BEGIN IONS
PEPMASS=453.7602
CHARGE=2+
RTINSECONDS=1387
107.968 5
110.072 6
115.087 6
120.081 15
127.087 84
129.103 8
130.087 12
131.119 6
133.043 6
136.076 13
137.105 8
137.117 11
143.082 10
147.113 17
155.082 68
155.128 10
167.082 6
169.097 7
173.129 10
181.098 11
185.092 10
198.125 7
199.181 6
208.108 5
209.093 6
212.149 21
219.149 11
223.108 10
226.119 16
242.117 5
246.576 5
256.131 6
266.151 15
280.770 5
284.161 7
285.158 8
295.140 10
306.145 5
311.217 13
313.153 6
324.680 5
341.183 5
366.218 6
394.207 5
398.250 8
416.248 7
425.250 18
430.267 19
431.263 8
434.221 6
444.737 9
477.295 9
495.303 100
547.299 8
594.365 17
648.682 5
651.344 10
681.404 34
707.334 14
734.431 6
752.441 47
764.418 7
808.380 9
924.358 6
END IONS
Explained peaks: a2 (127.087); y1-H2O (137.117); b2 (155.082); y1 (155.128); int. PS-H2O (167.082); int. PA (169.097); int. PS (185.092); a3 (198.125); b3-H2O (208.108); y2 (212.149); b3 (226.119); int. PAS (256.131); int. SVP-H2O (266.151); int. SVP (284.161); a4 (285.158); b4-H2O (295.140); y3 (311.217); b4 (313.153); int. PSVG (341.183); b5-H2O (394.207); y4 (398.250); y9-H2O++ (416.248); y9++ (425.250); y5-H2O (477.295); y5 (495.303); y7 (681.404); y8-H2O (734.431); y8 (752.441)
Best candidate: GPASVPSVGK(+8.01) (confidence 99%)
Modified residues: a heavy SILAC label on K10
Calculated mass: 905.5062 Da
Error: -0.4 ppm
Intensity explained: 63%
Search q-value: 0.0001
Species: Homo sapiens
Measured neutral mass: 905.506 Da
Order not shown by the fragments: none

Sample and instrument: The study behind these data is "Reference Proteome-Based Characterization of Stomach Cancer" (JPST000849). organism=Homo sapiens. The sample: strain: MKN-74; material: cells; health: stomach cancer; fraction: fraction 7. Digest: trypsin. The instrument was Q Exactive, and the fragmentation method was HCD.